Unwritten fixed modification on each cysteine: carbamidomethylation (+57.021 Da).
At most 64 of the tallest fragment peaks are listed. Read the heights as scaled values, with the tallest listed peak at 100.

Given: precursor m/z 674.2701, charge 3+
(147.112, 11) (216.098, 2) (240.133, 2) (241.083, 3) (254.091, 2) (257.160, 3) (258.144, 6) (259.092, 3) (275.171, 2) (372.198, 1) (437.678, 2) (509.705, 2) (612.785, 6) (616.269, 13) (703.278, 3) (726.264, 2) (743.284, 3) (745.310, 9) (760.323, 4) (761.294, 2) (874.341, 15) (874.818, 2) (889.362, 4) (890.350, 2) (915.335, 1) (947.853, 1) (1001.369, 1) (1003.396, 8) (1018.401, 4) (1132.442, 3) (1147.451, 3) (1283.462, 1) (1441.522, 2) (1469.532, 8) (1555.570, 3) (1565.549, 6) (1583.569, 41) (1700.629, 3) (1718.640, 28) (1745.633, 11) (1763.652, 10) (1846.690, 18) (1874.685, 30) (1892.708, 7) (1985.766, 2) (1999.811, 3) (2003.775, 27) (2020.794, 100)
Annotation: 147.112 is y1 | 275.171 is y2 | 889.362 is y7 | 1018.401 is y8 | 509.705 is y8²⁺ | 1147.451 is y9 | 703.278 is y11²⁺ | 216.098 is b2 | 372.198 is b3 | 616.269 is b5 | 745.310 is b6 | 437.678 is b7²⁺ | 1003.396 is b8 | 1132.442 is b9 | 1283.462 is b10 | 1469.532 is b12 | 1583.569 is b13 | 1874.685 is b15 | 257.160 is y2-H2O | 258.144 is y2-NH3 | 726.264 is b12-H2O²⁺ | 1565.549 is b13-H2O | 1441.522 is a12 | 1555.570 is a13 | 1846.690 is a15 | 2020.794 is p | 241.083 is int EE-H2O | 259.092 is int EE
Best match: SQREDEEEEEGENYQK, carrying a sodium ion in place of a proton (+21.982 Da) at an undetermined site
Estimated confidence: 90%
Also possible: n/a
Species: Homo sapiens
Neutral mass: 2019.788 Da

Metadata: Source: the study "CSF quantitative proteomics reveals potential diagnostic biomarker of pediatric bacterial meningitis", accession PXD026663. This one is from Homo sapiens. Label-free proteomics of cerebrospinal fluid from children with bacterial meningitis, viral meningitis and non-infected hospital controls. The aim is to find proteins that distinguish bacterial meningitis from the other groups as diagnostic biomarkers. Conditions of this sample: material: cerebrospinal fluid. Digested with trypsin. Spectrometer: Q Exactive. Peaks come from MaxQuant's processed lists, in which most multiply charged fragments are given as 1+.